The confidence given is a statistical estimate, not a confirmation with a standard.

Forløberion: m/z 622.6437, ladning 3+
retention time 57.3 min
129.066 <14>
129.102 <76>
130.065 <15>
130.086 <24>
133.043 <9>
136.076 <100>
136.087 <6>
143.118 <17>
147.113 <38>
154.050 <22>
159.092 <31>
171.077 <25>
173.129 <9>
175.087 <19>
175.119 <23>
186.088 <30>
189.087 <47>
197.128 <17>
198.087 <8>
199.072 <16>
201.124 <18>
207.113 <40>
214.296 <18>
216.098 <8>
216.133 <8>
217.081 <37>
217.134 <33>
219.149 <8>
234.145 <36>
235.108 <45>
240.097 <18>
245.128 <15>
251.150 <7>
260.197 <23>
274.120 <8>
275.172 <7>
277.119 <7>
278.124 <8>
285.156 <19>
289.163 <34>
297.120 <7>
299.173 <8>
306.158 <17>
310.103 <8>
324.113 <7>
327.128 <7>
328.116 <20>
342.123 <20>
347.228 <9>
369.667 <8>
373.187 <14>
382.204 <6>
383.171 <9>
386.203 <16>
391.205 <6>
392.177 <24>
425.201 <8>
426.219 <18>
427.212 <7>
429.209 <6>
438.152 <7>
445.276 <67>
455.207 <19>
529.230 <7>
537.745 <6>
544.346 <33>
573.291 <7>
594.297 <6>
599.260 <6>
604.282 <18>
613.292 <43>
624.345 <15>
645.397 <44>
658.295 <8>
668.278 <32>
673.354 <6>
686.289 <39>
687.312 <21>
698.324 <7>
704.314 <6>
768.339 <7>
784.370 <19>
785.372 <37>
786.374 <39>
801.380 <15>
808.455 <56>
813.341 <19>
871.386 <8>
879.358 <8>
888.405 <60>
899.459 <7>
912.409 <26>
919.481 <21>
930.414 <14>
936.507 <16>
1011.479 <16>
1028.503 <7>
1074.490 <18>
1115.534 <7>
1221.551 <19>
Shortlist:
1. GM(+15.99)HISGSPFQYTVGQLK: 99%
Mods: oxidation on M2; Precursor mass error: -2.6 ppm; Matched intensity: 39%; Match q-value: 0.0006; Residues the ladder does not order: G1-H3, S5-G6, G14-Q15
Assignments:
129.102,y1-H2O
130.086,y1-NH3
136.076,immonium Y
147.113,y1
260.197,y2
278.124,b3-CH4SO
285.156,VGQ internal
299.173,GQL internal
324.113,b3-H2O
342.123,b3
373.187,PFQ internal
383.171,b8-H2O++
386.203,TVGQ internal
392.177,b8++
427.212,a4
445.276,y4
455.207,b4
544.346,y5
599.260,b6
645.397,y6
658.295,a7
668.278,b7-H2O
686.289,b7
808.455,y7
912.409,b9-H2O
919.481,y8-NH3
930.414,b9
936.507,y8

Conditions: The sample was prepared from Dreissena polymorpha. The protease used was trypsin. Recorded on Q Exactive HF.